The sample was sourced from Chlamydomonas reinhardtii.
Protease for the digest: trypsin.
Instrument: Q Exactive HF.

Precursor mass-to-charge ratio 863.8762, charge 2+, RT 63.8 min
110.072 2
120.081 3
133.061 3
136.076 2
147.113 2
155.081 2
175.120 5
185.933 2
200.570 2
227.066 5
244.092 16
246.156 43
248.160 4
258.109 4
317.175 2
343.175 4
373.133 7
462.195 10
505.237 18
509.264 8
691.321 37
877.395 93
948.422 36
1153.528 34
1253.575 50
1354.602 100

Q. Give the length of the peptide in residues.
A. 15 residues in total.

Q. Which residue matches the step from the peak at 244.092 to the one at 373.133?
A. Observed difference: 129.041. Matching residue: glutamate (E). Residue mass: 129.043.

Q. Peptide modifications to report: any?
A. Yes. Modification list: deamidation on N13.

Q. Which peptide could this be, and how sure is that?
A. {"DQETTGFAWWSGN[Deamidated]AR": "very strong"}

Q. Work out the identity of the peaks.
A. Imm-F (120.08), y1 (175.12), b2-NH3 (227.07), b2 (244.09), y2 (246.16), internal-QE (258.11), y3-H2O (343.18), b3 (373.13), y5 (505.24), y6 (691.32), y7 (877.40), y8 (948.42), y11 (1253.58), y12 (1354.60)

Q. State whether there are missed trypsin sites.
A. None present.